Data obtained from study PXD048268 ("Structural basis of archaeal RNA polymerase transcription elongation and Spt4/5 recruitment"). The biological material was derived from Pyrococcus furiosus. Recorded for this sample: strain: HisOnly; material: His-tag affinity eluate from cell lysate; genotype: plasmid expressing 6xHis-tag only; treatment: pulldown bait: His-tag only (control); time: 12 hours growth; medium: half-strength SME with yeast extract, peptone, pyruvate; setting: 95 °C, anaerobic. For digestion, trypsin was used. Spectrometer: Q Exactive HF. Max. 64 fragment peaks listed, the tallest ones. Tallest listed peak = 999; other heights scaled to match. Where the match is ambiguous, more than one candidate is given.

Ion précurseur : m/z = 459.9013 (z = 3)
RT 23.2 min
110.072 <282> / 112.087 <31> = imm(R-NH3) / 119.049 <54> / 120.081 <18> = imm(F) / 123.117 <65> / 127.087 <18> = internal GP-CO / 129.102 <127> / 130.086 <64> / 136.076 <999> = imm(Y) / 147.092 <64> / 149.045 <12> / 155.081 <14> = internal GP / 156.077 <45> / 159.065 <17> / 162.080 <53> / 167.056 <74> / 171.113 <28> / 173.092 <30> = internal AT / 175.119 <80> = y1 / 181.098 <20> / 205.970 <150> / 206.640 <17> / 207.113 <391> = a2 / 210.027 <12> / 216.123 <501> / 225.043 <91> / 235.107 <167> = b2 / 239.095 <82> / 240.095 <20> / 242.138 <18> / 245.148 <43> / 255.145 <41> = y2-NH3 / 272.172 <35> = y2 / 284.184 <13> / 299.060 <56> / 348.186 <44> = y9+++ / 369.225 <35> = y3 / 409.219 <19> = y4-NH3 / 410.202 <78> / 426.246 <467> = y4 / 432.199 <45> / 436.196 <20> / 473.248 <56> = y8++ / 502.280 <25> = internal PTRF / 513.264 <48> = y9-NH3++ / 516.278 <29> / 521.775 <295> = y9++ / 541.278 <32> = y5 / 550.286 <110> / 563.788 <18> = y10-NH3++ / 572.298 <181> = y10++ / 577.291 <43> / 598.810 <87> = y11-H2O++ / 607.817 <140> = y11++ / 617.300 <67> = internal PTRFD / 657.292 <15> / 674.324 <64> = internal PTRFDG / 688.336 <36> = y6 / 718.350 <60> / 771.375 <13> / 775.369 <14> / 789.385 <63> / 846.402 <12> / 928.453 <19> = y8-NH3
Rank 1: YATPTRFDGPPR [0.99]
PTMs: none
Formula: C62H92N18O18
Error: -1.2 ppm
Protein's organism: Pyrococcus furiosus
Neutral mass: 1376.682 Da
Order not shown by the fragments: T5-R6